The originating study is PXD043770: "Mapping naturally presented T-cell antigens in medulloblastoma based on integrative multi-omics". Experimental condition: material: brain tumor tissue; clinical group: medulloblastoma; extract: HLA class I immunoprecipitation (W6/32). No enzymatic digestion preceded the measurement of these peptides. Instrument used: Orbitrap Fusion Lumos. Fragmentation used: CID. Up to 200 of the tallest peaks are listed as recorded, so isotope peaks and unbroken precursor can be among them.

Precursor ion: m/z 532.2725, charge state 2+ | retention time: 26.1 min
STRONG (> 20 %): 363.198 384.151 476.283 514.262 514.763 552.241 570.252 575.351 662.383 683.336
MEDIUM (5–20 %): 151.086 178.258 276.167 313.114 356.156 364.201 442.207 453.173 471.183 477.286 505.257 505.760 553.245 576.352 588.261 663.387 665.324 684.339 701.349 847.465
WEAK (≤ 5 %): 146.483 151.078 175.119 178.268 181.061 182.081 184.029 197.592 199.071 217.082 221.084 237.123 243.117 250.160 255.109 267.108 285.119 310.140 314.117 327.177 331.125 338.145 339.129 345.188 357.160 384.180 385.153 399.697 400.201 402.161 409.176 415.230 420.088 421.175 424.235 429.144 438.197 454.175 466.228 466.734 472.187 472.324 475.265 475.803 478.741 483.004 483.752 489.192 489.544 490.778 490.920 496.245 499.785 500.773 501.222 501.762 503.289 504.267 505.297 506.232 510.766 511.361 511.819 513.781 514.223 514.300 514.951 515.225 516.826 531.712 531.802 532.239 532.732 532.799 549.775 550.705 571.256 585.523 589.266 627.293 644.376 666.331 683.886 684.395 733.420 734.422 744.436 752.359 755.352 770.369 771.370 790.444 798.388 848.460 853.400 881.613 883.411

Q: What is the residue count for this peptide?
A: 11 residues in total.

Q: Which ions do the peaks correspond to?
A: 175.119 y1 +R, 276.167 y2 +T, 363.198 y3 +S, 476.283 y4 +I, 575.351 y5 +V, 662.383 y6 +S, 733.420 y7 +A, 790.444 y8 +G, 847.465 y9 +G, 424.235 y9(2+), 217.082 b2 +ES, 331.125 b4 +GG, 402.161 b5 +A, 489.192 b6 +S, 588.261 b7 +V, 701.349 b8 +I, 345.188 y3-H2O, 644.376 y6-H2O, 415.230 y9-H2O(2+), 199.071 b2-H2O, 313.114 b4-H2O, 384.151 b5-H2O, 471.183 b6-H2O, 570.252 b7-H2O, 683.336 b8-H2O, 770.369 b9-H2O, 314.117 b4-H2O M+1, 364.201 y3 M+1, 385.153 b5-H2O M+1, 472.187 b6-H2O M+1, 477.286 y4 M+1, 571.256 b7-H2O M+1, 576.352 y5 M+1, 589.266 b7 M+1, 663.387 y6 M+1, 684.339 b8-H2O M+1, 734.422 y7 M+1, 771.370 b9-H2O M+1

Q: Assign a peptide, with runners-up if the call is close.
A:
1. ESGGASVISTR | 0.99

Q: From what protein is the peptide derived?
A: SUN domain-containing protein 2 (SUN2, Q9UH99), residues 552 to 562.

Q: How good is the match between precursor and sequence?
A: Computed m/z 532.2726, giving -0.1 ppm error.